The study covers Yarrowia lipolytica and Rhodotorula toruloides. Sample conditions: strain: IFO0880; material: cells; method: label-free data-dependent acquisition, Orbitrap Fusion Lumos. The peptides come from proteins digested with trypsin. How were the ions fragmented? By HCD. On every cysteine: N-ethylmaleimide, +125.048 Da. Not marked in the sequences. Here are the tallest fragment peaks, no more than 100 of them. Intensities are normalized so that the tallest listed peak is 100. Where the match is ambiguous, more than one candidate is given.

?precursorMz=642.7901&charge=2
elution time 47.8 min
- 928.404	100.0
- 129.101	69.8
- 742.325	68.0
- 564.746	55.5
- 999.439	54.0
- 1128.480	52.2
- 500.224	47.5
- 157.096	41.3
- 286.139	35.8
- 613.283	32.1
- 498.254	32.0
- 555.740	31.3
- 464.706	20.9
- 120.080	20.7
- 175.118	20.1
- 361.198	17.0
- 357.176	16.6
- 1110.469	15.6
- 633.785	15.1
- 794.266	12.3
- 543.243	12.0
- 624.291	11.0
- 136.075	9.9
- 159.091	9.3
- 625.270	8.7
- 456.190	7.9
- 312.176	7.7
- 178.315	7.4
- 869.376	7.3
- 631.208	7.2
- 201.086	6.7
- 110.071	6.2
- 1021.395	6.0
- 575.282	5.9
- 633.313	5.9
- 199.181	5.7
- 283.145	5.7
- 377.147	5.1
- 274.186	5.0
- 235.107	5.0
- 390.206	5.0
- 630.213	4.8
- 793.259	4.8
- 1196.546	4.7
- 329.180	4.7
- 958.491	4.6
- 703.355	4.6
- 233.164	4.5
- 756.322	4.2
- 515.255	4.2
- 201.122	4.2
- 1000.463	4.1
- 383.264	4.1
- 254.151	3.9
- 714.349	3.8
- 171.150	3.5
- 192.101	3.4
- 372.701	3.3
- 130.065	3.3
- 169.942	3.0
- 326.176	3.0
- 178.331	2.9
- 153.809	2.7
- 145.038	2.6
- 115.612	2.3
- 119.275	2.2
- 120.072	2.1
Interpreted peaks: 175.12 -> y1, 361.20 -> y2, 498.25 -> y3, 613.28 -> y4, 742.33 -> y5, 928.40 -> y6, 464.71 -> y6++, 999.44 -> y7, 500.22 -> y7++, 1128.48 -> y8, 564.75 -> y8++, 157.10 -> b2, 286.14 -> b3, 357.18 -> b4, 1110.47 -> b9, 555.74 -> b9++, 456.19 -> y6-NH3++, 129.10 -> a2, 329.18 -> a4, 633.79 -> prec-H2O++, 201.09 -> int. EA, 110.07 -> imm. H, 159.09 -> imm. W
First choice: GVEAWEDHWR
Probability correct: 0.99
PTMs: none
Calculated monoisotopic mass: 1283.5683 Da
Precursor error: -2.1 ppm
Residues whose order the peaks leave open: G1-V2